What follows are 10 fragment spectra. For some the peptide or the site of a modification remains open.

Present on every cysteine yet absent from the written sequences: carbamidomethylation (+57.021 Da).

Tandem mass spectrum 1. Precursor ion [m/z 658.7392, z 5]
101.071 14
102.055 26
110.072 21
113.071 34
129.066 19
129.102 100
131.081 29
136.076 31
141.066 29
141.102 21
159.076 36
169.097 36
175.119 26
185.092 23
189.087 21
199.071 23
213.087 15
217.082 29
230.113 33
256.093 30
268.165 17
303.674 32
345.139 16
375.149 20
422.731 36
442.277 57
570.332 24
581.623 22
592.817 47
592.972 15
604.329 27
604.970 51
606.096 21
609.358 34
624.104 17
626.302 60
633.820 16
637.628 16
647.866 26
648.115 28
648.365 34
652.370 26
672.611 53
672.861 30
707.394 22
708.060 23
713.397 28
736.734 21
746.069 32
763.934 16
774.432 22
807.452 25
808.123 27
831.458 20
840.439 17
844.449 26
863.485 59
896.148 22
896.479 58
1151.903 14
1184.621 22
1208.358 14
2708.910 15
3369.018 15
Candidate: no confident match
Precursor neutral mass: 3288.660 Da

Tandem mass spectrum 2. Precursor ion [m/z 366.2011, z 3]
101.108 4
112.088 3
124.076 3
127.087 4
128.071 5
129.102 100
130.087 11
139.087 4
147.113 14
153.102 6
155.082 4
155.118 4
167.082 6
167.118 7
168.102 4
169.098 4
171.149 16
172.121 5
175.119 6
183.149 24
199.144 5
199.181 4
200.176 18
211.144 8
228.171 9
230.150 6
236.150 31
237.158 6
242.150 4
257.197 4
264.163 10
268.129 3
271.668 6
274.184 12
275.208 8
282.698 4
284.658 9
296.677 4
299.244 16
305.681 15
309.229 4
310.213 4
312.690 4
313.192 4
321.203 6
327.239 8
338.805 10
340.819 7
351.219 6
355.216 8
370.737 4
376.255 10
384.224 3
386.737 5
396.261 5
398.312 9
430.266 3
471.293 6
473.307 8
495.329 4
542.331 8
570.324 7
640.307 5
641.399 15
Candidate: no reliable match
Precursor neutral mass: 1095.581 Da

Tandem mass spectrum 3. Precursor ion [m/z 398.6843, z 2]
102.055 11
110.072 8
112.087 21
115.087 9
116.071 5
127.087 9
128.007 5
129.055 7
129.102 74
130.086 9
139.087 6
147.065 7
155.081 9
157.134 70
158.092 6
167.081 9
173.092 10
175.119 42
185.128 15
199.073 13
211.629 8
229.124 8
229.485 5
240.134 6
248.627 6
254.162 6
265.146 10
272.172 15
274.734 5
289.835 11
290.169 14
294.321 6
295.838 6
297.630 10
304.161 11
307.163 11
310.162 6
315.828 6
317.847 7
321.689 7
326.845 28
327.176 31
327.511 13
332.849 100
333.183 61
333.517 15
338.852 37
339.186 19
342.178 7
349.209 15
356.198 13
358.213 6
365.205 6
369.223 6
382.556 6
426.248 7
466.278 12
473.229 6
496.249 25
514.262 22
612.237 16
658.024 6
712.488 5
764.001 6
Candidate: no reliable match
Precursor neutral mass: 795.354 Da

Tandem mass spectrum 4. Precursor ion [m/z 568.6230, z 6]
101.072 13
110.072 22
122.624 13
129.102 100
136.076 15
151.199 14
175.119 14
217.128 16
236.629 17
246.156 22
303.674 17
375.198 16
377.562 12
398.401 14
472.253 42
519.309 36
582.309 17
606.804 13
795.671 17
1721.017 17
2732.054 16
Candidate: no peptide assigned
Precursor neutral mass: 3405.694 Da

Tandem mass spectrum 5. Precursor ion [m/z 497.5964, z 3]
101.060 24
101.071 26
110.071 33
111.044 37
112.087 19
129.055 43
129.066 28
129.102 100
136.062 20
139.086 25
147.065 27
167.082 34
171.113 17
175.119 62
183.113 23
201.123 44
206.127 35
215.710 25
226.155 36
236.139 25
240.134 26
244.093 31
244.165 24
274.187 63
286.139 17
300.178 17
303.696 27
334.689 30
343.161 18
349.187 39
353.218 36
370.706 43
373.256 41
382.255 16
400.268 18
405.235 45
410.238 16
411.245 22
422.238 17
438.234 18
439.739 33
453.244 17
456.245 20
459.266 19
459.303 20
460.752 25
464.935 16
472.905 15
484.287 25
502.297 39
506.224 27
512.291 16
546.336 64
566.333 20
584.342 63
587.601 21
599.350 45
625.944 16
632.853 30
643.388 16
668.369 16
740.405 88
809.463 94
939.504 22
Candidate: KPTGSLPS(ph)PSGVRK 99%
Intensity explained: 29%
Protein match: Echinoderm microtubule-associated protein-like 1 (EML1, O00423)
Precursor neutral mass: 1489.767 Da
Stretches of unproven order: K1-P2, T3-L6, P7-S8, G11-K14
Annotated peaks: y4 = 459.303, y5 = 546.336, y6 = 643.388, b2 = 226.155, b6 = 584.342, y1-H2O = 129.102, y8-H3PO4 = 809.463, y8-H3PO4^2 = 405.235, y13-H3PO4^2 = 632.853, b5-H2O = 453.244, b6-H2O = 566.333, prec-H3PO4^3 = 464.935, internal PTGS = 343.161, internal PTGSL = 456.245, imm(R-NH3) = 112.087

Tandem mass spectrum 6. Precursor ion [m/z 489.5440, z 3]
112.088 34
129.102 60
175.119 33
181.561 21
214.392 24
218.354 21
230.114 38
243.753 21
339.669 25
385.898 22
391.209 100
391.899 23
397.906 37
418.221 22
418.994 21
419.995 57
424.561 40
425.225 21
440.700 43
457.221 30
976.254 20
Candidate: no peptide assigned
Precursor neutral mass: 1465.610 Da

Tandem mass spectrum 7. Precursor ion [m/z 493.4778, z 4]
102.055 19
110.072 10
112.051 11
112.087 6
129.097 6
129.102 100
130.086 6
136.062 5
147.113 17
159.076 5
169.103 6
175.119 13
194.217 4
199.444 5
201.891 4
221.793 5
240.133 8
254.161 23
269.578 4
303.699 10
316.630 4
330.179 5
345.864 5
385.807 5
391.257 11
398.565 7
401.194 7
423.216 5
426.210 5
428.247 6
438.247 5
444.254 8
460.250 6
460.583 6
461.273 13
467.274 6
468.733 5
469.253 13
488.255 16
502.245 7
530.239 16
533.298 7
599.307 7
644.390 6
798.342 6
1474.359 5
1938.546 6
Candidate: no reliable match
Precursor neutral mass: 1969.882 Da

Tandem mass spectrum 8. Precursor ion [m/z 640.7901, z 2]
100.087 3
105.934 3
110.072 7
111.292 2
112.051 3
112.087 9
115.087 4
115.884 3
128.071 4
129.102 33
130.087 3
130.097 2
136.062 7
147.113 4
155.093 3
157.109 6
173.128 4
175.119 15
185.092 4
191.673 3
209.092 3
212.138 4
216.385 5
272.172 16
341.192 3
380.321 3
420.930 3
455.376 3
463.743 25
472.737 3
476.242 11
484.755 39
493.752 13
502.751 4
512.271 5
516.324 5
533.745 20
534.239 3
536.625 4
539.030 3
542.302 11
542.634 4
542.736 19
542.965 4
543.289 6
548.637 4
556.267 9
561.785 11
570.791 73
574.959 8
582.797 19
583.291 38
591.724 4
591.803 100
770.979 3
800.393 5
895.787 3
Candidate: not identified
Precursor neutral mass: 1279.566 Da

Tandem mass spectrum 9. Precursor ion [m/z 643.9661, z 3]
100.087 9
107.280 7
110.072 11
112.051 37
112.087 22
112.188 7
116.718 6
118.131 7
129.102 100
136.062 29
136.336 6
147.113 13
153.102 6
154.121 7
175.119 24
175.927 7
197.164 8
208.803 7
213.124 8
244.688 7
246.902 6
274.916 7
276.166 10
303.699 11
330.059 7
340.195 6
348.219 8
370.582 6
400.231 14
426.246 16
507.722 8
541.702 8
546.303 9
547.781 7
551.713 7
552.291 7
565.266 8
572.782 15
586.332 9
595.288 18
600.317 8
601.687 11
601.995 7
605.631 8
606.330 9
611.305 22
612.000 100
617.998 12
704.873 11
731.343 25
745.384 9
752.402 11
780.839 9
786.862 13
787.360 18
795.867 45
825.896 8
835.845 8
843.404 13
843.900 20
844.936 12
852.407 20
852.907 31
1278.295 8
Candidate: unidentified
Precursor neutral mass: 1928.876 Da

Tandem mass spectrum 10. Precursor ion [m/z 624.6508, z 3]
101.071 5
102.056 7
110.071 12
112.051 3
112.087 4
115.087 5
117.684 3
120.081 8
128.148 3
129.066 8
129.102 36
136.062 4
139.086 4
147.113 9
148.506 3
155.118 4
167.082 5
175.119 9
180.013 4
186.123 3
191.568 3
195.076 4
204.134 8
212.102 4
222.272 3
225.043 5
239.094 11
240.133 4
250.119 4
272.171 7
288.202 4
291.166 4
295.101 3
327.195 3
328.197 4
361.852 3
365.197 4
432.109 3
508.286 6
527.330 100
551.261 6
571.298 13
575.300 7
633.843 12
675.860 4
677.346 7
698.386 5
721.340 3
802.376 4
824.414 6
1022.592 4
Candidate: unidentified
Precursor neutral mass: 1870.931 Da

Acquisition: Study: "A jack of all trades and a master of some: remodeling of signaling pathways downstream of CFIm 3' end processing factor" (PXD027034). The sample under study is from Homo sapiens. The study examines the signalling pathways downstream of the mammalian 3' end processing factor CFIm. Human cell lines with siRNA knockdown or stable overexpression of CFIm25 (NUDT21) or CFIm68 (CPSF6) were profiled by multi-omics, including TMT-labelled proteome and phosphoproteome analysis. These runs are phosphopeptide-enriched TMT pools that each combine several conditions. The mass spectrometer used for acquisition was Q Exactive HF.